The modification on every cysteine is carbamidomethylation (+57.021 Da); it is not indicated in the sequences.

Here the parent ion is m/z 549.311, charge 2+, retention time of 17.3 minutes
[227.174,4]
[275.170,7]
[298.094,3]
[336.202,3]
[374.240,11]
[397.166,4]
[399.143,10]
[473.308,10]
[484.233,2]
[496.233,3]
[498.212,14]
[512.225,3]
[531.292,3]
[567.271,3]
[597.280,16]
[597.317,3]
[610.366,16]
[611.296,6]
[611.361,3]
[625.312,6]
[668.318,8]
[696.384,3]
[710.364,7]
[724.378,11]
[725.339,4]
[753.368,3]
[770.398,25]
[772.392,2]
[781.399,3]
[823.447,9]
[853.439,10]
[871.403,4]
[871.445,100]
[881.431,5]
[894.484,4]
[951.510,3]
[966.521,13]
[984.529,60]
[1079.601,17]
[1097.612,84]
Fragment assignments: y8 871.445; parent 1097.612; y9 984.529; y7 770.398; y6 610.366; TCHV internal 498.212; y9-H2O 966.521; y4 374.240; b6 724.378; y8-H2O 853.439; y5 473.308; TCH internal 399.143; b7 823.447; y3 275.170; b5 625.312; CHV internal 397.166; b8 894.484; b2 227.174; LTCH internal 512.225; a6 696.384; CH internal 298.094; CHVV internal 496.233; y7-NH3 753.368; a5 597.317; HVV internal 336.202; b9 951.510
Rank 1: ILTCHVVAGK (99%)
Calculated monoisotopic mass: 1096.6063 Da; Matched intensity: 83%; Protein: Fasciclin domain cell surface protein (CCNA_00419, A0A0H3C6U7); Species: Caulobacter vibrioides; Precursor neutral mass: 1096.607 Da; Stretches of unproven order: none

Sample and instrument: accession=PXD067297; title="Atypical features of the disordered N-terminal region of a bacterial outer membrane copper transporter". Sample organism: Caulobacter vibrioides NA1000. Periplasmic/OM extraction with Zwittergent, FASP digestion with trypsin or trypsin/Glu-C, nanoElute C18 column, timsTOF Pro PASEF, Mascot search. Sample details: strain: NA1000; medium: PYE. Peptides were produced with trypsin as the protease. The instrument in this experiment was timsTOF Pro.